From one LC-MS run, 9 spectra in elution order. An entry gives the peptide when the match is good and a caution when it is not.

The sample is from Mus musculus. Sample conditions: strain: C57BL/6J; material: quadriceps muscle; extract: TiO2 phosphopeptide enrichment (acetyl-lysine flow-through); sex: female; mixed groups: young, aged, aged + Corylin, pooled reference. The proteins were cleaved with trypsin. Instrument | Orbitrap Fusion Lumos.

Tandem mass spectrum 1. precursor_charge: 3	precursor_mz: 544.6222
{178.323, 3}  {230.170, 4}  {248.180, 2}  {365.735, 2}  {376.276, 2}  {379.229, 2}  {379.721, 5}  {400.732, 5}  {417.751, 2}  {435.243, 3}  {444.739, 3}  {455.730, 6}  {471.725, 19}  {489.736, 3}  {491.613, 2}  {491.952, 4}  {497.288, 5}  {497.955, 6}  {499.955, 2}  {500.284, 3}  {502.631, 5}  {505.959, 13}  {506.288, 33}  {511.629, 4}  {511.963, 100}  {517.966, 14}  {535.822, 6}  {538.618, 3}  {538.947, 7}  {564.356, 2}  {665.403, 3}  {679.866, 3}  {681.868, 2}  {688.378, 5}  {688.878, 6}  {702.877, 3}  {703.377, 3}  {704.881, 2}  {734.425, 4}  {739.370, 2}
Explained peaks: 376.28 is y1 +K(tmt) | 564.36 is y3 +ST | 665.40 is y4 +T | 400.73 is b4^2+ | 734.43 is y5-H3PO4 | 435.24 is b5-H3PO4^2+ | 511.96 is precursor-H3PO4^3+ | 538.62 is precursor-H2O^3+ | 538.95 is precursor-NH3^3+ | 230.17 is cleaved tag
Peptide matches:
#1 (tmt)-ERERS(ph)TSTK(tmt) (fairly high, 95%)
Elemental formula: C58[13C]8H117N18[15N]2O25P
Matched intensity: 44%
Bond coverage: 4 of 8
Observed mass: 1630.845 Da
Order not fixed by the main ion series: E1-R4, S7-T8

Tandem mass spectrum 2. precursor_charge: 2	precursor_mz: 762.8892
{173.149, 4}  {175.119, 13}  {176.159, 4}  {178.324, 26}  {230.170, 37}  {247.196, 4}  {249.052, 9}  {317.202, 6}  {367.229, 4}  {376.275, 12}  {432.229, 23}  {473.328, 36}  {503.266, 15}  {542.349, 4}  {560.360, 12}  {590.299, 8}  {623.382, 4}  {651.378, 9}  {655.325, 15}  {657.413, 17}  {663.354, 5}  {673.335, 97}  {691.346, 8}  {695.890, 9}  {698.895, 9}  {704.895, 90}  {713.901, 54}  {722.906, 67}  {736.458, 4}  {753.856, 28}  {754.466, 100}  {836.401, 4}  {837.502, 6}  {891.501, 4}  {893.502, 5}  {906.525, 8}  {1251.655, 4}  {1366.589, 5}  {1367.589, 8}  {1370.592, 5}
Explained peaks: 376.28 is y1 +K(tmt) | 473.33 is y2 +P | 560.36 is y3 +S | 657.41 is y4 +P | 754.47 is y5 +P | 317.20 is b1 +(tmt)-S | 432.23 is b2 +D | 503.27 is b3 +A | 590.30 is b4 +S | 542.35 is y3-H2O | 736.46 is y5-H2O | 837.50 is y6-H3PO4 | 673.34 is b5-H3PO4 | 713.90 is precursor-H3PO4^2+ | 230.17 is cleaved tag
Peptide matches:
#1 (tmt)-SDAST(ph)PPSPK(tmt) (high, 99%)
Elemental formula: C57[13C]8H108N13[15N]2O24P
Matched intensity: 55%
Bond coverage: 9 of 9
Observed mass: 1523.764 Da
Order not fixed by the main ion series: none

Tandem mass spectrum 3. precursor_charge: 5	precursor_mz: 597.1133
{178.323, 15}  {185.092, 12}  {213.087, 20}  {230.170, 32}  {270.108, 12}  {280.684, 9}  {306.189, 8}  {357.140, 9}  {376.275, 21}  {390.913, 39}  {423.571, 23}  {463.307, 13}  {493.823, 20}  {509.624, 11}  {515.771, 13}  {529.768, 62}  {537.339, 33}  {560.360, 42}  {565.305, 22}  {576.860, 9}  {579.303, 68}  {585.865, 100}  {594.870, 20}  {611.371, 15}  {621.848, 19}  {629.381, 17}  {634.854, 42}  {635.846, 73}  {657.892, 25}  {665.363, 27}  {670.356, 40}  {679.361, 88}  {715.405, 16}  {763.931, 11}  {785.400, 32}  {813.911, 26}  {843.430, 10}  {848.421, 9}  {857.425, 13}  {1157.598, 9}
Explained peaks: 376.28 is y1 +K(tmt) | 463.31 is y2 +S | 560.36 is y3 +P | 280.68 is y3^2+ | 634.85 is y7^2+ | 423.57 is y7^3+ | 529.77 is b7^2+ | 1157.60 is b8 +V | 579.30 is b8^2+ | 635.85 is b9^2+ +L | 679.36 is b10^2+ +S | 785.40 is b12^2+ +PD | 813.91 is b13^2+ +G | 857.43 is b14^2+ +S | 629.38 is y4-H3PO4 | 493.82 is y5-H3PO4^2+ | 537.34 is y6-H3PO4^2+ | 585.87 is y7-H3PO4^2+ | 657.89 is y9-H3PO4^2+ | 715.41 is y10-H3PO4^2+ | 763.93 is y11-H3PO4^2+ | 670.36 is b10-H2O^2+ | 848.42 is b14-H2O^2+ | 185.09 is SP internal | 213.09 is PD internal | 270.11 is PDG internal | 357.14 is SPDG internal | 230.17 is cleaved tag
Peptide matches:
#1 (tmt)-SPERTEEVLSPDGSPSK(tmt)S(ph)PSK(tmt) (high, 98%)
Elemental formula: C116[13C]12H213N29[15N]3O46P
Matched intensity: 81%
Bond coverage: 10 of 20
Observed mass: 2980.530 Da
Order not fixed by the main ion series: S1-E7, P11-D12, P15-S18

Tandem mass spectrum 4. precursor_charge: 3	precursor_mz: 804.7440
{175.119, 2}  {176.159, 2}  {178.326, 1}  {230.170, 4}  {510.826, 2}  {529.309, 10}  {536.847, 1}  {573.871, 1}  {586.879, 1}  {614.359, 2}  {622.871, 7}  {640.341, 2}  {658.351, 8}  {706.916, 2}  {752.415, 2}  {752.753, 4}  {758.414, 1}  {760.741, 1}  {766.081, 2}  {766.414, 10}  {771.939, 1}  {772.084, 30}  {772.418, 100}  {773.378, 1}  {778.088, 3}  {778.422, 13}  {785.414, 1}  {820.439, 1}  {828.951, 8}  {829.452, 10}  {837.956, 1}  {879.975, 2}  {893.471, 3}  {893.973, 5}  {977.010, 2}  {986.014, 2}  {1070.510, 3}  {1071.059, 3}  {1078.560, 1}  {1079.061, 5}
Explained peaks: 175.12 is y1 +R | 529.31 is y5 | 658.35 is y6 +E | 773.38 is y7 +D | 536.85 is b5^2+ | 622.87 is b7^2+ +GD | 640.34 is y6-H2O | 1070.51 is y10-H3PO4 | 614.36 is b7-NH3^2+ | 706.92 is b9-H3PO4^2+ | 828.95 is b11-H3PO4^2+ | 893.47 is b12-H3PO4^2+ | 772.08 is precursor-H3PO4^3+ | 230.17 is cleaved tag | 829.45 is b11-H3PO4^2+ iso1 | 893.97 is b12-H3PO4^2+ iso1
Peptide matches:
#1 (tmt)-SK(tmt)LERGDVS(ph)EDEPSLGR (fairly high, 90%)
Elemental formula: C92[13C]8H169N26[15N]2O38P
Matched intensity: 38%
Bond coverage: 6 of 16
Observed mass: 2411.210 Da
Order not fixed by the main ion series: S1-R5, G6-D7, V8-E10, P13-G16

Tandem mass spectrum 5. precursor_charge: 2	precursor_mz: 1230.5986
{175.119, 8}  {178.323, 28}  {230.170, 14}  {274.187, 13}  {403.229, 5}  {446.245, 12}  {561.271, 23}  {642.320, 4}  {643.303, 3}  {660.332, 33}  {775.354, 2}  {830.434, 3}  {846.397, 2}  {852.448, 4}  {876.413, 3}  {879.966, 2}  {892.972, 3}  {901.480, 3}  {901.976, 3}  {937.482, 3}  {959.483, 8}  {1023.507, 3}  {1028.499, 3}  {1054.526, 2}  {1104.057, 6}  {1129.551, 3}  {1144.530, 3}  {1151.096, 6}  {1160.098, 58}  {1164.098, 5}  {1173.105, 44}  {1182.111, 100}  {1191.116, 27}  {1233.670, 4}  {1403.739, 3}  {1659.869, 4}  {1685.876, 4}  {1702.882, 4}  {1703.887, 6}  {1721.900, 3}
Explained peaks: 175.12 is y1 +R | 274.19 is y2 +V | 403.23 is y3 +E | 775.35 is y6 +DQE | 846.40 is y7 +A | 959.48 is y8 +L | 446.25 is b2 +(tmt)-TD | 561.27 is b3 +D | 876.41 is b6 +VSE | 1233.67 is b7 +K(tmt) | 643.30 is y5-NH3 | 1028.50 is y9-H3PO4 | 1129.55 is y10-H3PO4 | 901.48 is y14-H3PO4^2+ | 1403.74 is b9-H3PO4 | 1702.88 is b12-H3PO4 | 230.17 is cleaved tag | 901.98 is y14-H3PO4^2+ iso1 | 1703.89 is b12-H3PO4 iso1
Peptide matches:
#1 (tmt)-TDDVSEK(tmt)TS(ph)LADQEEVR (fairly high, 90%)
#2 (tmt)-TDDVSEK(tmt)T(ph)SLADQEEVR (very low, 5%)
Elemental formula: C93[13C]8H169N24[15N]2O42P
Matched intensity: 26%
Bond coverage: 10 of 16
Observed mass: 2459.183 Da
Order not fixed by the main ion series: T1-D2, V4-E6, T8-S9, D12-E14

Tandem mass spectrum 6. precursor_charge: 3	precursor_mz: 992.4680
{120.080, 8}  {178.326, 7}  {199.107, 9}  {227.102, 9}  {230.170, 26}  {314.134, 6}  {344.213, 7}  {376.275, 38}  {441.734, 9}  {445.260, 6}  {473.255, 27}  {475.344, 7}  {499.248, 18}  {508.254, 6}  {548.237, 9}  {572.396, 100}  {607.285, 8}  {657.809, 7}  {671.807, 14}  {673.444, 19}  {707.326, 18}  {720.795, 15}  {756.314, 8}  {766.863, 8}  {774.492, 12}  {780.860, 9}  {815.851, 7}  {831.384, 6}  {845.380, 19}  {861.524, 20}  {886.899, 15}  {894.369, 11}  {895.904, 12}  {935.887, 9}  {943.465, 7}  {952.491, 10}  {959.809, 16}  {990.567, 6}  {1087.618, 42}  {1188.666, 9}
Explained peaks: 376.28 is y1 +K(tmt) | 475.34 is y2 +V | 572.40 is y3 +P | 673.44 is y4 +T | 774.49 is y5 +T | 861.52 is y6 +S | 990.57 is y7 +E | 1087.62 is y8 +P | 1188.67 is y9 +T | 344.21 is b1 +(tmt)-N | 473.26 is b2 +E | 548.24 is b7^2+ | 720.80 is b10^2+ +SEE | 756.31 is b11^2+ +A | 894.37 is b13^2+ +FE | 441.73 is b6-H3PO4^2+ | 499.25 is b7-H3PO4^2+ | 607.29 is b9-H3PO4^2+ | 671.81 is b10-H3PO4^2+ | 707.33 is b11-H3PO4^2+ | 780.86 is b12-H3PO4^2+ | 845.38 is b13-H3PO4^2+ | 895.90 is b14-H3PO4^2+ | 935.89 is b14-H2O^2+ | 445.26 is a2 | 959.81 is precursor-H3PO4^3+ | 199.11 is TP internal | 227.10 is EP internal | 314.13 is PES internal | 120.08 is immonium F | 230.17 is cleaved tag
Peptide matches:
#1 (tmt)-NEPRSS(ph)DSEEAFETPESTTPVK(tmt) (low, 55%)
#2 (tmt)-NEPRS(ph)SDSEEAFETPESTTPVK(tmt) (low, 40%)
Observed mass: 2974.382 Da

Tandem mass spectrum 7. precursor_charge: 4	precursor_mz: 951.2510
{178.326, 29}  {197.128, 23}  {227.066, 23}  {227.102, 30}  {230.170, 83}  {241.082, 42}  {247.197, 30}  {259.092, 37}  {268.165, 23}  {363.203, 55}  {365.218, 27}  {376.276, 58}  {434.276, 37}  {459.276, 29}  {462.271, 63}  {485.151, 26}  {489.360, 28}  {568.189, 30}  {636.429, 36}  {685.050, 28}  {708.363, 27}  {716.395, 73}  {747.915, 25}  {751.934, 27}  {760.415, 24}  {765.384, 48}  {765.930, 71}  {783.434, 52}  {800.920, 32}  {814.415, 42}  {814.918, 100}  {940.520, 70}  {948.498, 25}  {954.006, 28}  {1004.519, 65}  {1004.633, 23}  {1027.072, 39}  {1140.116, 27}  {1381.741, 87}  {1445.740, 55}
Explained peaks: 1004.52 is y9 | 1445.74 is y14 | 954.01 is y19^2+ | 708.36 is b9^2+ | 765.38 is b11^2+ +GG | 814.92 is b12^2+ +V | 948.50 is b15^2+ +PVA | 940.52 is y9-CH4SO | 1381.74 is y14-CH4SO | 716.40 is b11-H3PO4^2+ | 765.93 is b12-H3PO4^2+ | 268.17 is PVA internal | 363.20 is APPP internal | 365.22 is PVAP internal | 462.27 is PVAPP internal | 230.17 is cleaved tag
Peptide matches:
#1 (tmt)-K(tmt)LS(ph)TTGSSDGGVPVAPPPAVPSSGLPASVM(ox)TNIR (very low, 20%)
#2 (tmt)-K(tmt)LSTTGS(ph)SDGGVPVAPPPAVPSSGLPASVM(ox)TNIR (very low, 15%)
#3 (tmt)-K(tmt)LST(ph)TGSSDGGVPVAPPPAVPSSGLPASVM(ox)TNIR (very low, 10%)
#4 (tmt)-K(tmt)LSTT(ph)GSSDGGVPVAPPPAVPSSGLPASVM(ox)TNIR (very low, 10%)
Observed mass: 3800.975 Da

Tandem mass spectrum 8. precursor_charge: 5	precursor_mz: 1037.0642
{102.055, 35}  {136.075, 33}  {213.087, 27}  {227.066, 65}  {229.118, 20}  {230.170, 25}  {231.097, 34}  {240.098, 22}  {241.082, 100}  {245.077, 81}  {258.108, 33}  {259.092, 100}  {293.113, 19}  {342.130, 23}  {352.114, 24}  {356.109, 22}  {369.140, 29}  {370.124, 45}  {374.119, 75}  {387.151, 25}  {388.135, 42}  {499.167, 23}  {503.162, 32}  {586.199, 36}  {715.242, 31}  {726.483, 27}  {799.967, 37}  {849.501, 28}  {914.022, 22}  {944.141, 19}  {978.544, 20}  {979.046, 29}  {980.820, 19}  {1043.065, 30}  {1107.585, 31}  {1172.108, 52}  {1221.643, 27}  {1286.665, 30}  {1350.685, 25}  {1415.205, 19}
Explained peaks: 726.48 is y4 | 799.97 is y9^2+ | 849.50 is y10^2+ +V | 914.02 is y11^2+ +E | 978.54 is y12^2+ +E | 1043.07 is y13^2+ +E | 1107.59 is y14^2+ +E | 245.08 is b2 +(ac)-SD | 374.12 is b3 +E | 503.16 is b4 +E | 227.07 is b2-H2O | 356.11 is b3-H2O | 586.20 is b5-H2O | 715.24 is b6-H2O | 102.06 is a1 | 213.09 is ET-H2O internal | 229.12 is VE internal | 231.10 is ET internal | 240.10 is EQ-H2O internal | 241.08 is EE-H2O internal | 258.11 is EQ internal | 259.09 is EE internal | 293.11 is YE internal | 369.14 is EEQ-H2O internal | 370.12 is EEE-H2O internal | 387.15 is EEQ internal | 388.14 is EEE internal | 136.08 is immonium Y | 230.17 is cleaved tag | 979.05 is y12^2+ iso1
Peptide matches:
#1 (ac)-SDEETEQVEEQYEEEEEAQEEEVQEEEEVQEEEK(tmt)PRPK(tmt) (fairly high, 90%)
Elemental formula: C209[13C]8H332N50[15N]2O94
Matched intensity: 82%
Bond coverage: 10 of 37
Observed mass: 5180.285 Da
Order not fixed by the main ion series: S1-D2, T5-Q24, Q30-K34, P35-K38

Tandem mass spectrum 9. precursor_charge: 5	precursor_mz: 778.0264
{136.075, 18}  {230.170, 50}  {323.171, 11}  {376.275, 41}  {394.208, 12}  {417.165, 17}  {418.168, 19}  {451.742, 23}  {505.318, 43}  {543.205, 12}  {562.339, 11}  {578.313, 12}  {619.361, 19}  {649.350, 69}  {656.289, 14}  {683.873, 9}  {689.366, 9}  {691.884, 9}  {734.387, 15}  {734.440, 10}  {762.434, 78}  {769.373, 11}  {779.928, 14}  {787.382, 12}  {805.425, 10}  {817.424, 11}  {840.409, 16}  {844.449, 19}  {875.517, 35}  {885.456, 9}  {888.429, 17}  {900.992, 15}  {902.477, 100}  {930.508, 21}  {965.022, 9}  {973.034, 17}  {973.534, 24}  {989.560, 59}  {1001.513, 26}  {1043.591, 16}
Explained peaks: 376.28 is y1 +K(tmt) | 505.32 is y2 +E | 619.36 is y3 +N | 734.39 is y4 +D | 805.43 is y5 +A | 902.48 is y6 +P | 451.74 is y6^2+ | 973.03 is y14^2+ | 578.31 is b3 +(tmt)-NFS | 649.35 is b4 +A | 762.43 is b5 +I | 875.52 is b6 +I | 989.56 is b7 +N | 394.21 is y5-H2O^2+ | 885.46 is y6-NH3 | 734.44 is a5 | 323.17 is PPQ internal | 543.21 is PPQAC(mmts) internal | 656.29 is PPQAC(mmts)I internal | 689.37 is SEDK(tmt) internal | 230.17 is cleaved tag | 973.53 is y14^2+ iso1
Peptide matches:
#1 (tmt)-NFSAIINPPQAC(mmts)ILAIGASEDK(tmt)LIPADNEK(tmt) (fairly high, 90%)
Elemental formula: C164[13C]12H288N39[15N]3O51S2
Matched intensity: 71%
Bond coverage: 12 of 29
Observed mass: 3885.096 Da
Order not fixed by the main ion series: N1-S3, P8-I16, G17-I24